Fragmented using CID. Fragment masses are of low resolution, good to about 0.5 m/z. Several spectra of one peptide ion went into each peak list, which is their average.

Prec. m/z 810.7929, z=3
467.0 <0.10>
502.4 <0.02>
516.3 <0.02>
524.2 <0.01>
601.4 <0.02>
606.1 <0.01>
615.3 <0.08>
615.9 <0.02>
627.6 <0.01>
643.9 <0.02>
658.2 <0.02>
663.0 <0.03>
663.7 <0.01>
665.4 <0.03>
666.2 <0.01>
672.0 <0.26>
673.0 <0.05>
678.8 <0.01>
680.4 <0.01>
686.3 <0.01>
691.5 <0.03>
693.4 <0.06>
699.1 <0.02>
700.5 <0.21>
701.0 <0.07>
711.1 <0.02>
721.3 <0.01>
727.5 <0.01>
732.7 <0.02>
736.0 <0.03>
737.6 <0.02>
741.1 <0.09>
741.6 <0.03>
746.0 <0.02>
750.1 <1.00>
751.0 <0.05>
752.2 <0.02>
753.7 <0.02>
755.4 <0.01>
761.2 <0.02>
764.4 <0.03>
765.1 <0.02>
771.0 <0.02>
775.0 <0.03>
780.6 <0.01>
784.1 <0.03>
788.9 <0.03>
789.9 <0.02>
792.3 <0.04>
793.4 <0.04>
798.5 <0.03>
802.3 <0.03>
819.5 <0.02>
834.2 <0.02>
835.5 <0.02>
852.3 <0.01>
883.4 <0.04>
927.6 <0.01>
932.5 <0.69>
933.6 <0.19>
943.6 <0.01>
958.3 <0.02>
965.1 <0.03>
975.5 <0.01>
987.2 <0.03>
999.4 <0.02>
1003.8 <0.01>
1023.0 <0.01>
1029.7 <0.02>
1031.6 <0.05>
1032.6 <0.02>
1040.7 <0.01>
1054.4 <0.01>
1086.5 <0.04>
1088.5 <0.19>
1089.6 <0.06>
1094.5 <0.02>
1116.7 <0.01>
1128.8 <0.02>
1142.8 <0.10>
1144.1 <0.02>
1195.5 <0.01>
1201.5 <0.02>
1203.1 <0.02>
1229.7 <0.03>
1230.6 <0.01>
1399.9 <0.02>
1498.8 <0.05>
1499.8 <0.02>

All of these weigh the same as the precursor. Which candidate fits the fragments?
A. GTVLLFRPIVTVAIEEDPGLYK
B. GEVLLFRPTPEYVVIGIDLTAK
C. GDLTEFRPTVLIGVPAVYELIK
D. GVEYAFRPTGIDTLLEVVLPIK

GDLTEFRPTVLIGVPAVYELIK, listed as C. Count the b and y ions that match: 3 for A, 2 for B, 31 for C and 3 for D.

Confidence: 99%
Marked peaks: 467.0 = y8++, 601.4 = y11++, 615.3 = b11++, 658.2 = y12++, 665.4 = y5+, 672.0 = b12++, 700.5 = b13++, 741.1 = b14-H2O++, 750.1 = b14++, 764.4 = y6+, 798.5 = b15++, 802.3 = b7-NH3+, 819.5 = b7+, 834.2 = b16++, 835.5 = y7+, 883.4 = b17++, 932.5 = y8+, 933.6 = y8+ isotope, 958.3 = y17++, 965.1 = b18++, 999.4 = b9-H2O+, 1031.6 = y9+, 1032.6 = y9+ isotope, 1088.5 = y10+, 1089.6 = y10+ isotope, 1142.8 = b21++, 1229.7 = b11+, 1230.6 = b11+ isotope, 1498.8 = b14+, 1499.8 = b14+ isotope